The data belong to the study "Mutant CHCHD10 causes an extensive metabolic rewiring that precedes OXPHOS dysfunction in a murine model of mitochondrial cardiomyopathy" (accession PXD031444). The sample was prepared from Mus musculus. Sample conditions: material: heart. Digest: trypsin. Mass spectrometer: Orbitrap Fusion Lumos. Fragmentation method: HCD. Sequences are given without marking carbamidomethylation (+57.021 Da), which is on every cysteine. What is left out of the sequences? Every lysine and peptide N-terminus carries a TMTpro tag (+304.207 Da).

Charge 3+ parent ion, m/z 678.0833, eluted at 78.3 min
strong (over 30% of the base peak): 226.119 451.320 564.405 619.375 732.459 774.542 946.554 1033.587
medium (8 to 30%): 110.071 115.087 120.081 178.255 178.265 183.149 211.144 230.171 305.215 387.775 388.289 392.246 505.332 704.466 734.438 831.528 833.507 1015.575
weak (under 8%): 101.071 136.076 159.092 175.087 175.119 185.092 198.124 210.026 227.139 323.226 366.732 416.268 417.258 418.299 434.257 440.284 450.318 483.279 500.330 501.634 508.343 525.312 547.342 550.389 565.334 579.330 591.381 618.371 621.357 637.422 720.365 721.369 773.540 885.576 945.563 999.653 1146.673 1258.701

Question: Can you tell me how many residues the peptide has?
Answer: Peptide length = 13 residues.

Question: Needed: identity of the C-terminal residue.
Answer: Lysine, written K.

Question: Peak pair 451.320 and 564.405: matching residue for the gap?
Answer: Subtraction gives 113.085, which matches the residue mass of leucine or isoleucine (L/I) (113.084).

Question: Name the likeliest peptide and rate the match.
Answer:
- SLNLVDSPQPLLK, probability 0.99

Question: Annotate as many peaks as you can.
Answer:
451.320  y1 +K
564.405  y2 +L
774.542  y4 +PL
387.775  y4 2+
999.653  y6 +PQ
500.330  y6 2+
392.246  b1 +S
505.332  b2 +L
619.375  b3 +N
732.459  b4 +L
831.528  b5 +V
946.554  b6 +D
1033.587  b7 +S
1258.701  b9 +PQ
885.576  y5-NH3
1015.575  b7-H2O
591.381  a3
704.466  a4
183.149  PL-CO internal
185.092  SP internal
198.124  PQ-CO internal
211.144  PL internal
226.119  PQ internal
440.284  LNLV internal
101.071  Imm-Q
305.215  cleaved tag

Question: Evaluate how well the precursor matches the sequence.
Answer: The deviation from the calculated m/z of 678.0815 is +2.7 ppm.

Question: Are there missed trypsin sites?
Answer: Zero missed sites.

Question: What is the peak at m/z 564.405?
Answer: The annotation at m/z 564.405 is y2, which stands for the last 2 residues (LK), charge 1+.